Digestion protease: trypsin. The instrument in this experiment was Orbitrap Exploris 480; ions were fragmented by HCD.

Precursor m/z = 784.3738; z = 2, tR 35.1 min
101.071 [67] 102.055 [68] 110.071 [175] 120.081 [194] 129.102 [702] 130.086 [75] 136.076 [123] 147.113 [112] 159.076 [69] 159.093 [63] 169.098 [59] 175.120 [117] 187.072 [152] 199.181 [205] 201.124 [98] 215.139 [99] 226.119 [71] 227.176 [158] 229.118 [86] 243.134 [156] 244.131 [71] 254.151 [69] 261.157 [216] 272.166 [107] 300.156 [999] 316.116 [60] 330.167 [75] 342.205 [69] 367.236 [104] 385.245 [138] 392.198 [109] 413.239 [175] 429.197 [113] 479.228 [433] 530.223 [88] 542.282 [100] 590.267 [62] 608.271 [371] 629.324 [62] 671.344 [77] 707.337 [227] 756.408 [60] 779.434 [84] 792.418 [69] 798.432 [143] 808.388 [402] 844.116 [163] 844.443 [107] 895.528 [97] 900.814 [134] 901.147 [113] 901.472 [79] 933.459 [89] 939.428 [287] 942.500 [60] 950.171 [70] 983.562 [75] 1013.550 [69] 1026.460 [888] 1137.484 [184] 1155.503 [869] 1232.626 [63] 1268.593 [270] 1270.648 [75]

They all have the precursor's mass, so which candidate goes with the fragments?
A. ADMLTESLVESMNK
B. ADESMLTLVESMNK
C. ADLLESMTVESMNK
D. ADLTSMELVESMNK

C: ADLLESMTVESMNK. Matches (b and y ions) = 7 for A, 8 for B, 15 for C and 9 for D.

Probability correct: 99%
Annotated peaks:
102.055  immonium E
129.102  y(1)-H2O
130.086  y(1)-NH3
147.113  y(1)
159.076  a(2)
187.072  b(2)
199.181  int LL-CO
201.124  int TV
215.139  int LE-CO
227.176  int LL
229.118  int DL
243.134  int LE
244.131  y(2)-NH3
261.157  y(2)
300.156  b(3)
330.167  int LES
342.205  int DLL
385.245  a(4)
392.198  y(3)
413.239  b(4)
479.228  y(4)
542.282  b(5)
590.267  y(5)-H2O
608.271  y(5)
707.337  y(6)
808.388  y(7)
939.428  y(8)
1026.460  y(9)
1137.484  y(10)-H2O
1155.503  y(10)
1268.593  y(11)